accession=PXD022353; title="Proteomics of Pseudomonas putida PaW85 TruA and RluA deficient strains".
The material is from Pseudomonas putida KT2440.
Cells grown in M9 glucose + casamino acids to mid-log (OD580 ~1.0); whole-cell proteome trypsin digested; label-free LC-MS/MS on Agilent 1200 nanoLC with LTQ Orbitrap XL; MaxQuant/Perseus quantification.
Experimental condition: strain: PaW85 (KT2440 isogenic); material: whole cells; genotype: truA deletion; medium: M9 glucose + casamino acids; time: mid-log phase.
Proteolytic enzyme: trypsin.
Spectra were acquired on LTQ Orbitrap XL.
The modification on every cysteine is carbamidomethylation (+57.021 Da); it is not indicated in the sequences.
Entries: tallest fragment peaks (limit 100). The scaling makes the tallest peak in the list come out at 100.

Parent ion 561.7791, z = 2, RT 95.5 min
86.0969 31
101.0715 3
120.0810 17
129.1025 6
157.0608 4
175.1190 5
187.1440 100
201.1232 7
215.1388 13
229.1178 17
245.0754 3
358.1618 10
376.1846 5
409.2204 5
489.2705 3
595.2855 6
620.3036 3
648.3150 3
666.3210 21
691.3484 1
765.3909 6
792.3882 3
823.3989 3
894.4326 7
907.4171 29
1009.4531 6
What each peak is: 86.0969 (imm. L/I), 120.0810 (imm. F), 175.1190 (y1), 201.1232 (a2), 229.1178 (b2), 245.0754 (int. DE), 358.1618 (b3), 409.2204 (y3), 595.2855 (y5), 648.3150 (y6-H2O), 666.3210 (y6), 765.3909 (y7), 894.4326 (y8), 1009.4531 (y9)
Peptide call: IDEVAADSFR
Confidence: 90%
Modified residues: none; Elemental formula: C48H75N13O18; Monoisotopic mass: 1121.5353 Da; Mass error: +7.4 ppm; Explained intensity: 45%; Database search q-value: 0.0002; Source protein: DNA helicase-related protein (PP_3691, Q88GN0); Protein positions: 75-84; Order not fixed by the main ion series: A6-D7, S8-F9